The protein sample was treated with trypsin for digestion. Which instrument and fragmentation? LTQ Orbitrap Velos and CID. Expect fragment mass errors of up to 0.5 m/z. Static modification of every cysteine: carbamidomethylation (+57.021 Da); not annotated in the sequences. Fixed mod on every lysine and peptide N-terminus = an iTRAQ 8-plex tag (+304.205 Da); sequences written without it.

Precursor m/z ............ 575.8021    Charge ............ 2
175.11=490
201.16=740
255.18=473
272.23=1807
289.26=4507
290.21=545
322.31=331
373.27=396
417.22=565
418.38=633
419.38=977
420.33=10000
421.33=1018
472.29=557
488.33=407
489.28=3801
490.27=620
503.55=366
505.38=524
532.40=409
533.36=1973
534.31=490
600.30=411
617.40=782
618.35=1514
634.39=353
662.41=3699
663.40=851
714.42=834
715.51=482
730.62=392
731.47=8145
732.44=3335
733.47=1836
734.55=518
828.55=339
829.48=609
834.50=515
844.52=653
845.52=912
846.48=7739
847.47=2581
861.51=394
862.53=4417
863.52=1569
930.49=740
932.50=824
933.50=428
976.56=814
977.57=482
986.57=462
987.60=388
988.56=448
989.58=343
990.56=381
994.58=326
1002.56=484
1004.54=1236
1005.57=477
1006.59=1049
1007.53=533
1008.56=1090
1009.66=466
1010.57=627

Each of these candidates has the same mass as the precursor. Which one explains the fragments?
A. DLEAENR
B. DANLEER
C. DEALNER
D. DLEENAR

Final answer: A, DLEAENR.

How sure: 99%
Ions assigned:
* 175.11 = y1
* 272.23 = y2-NH3
* 289.26 = y2
* 418.38 = y3
* 420.33 = b1
* 421.33 = b1 iso1
* 472.29 = y4-NH3
* 489.28 = y4
* 490.27 = y4 iso1
* 505.38 = a2
* 533.36 = b2
* 534.31 = b2 iso1
* 600.30 = y5-H2O
* 618.35 = y5
* 634.39 = a3
* 662.41 = b3
* 663.40 = b3 iso1
* 714.42 = y6-NH3
* 731.47 = y6
* 732.44 = y6 iso1
* 733.47 = b4
* 734.55 = b4 iso1
* 834.50 = a5
* 844.52 = b5-H2O
* 845.52 = b5-NH3
* 862.53 = b5
* 863.52 = b5 iso1
* 976.56 = b6
* 977.57 = b6 iso1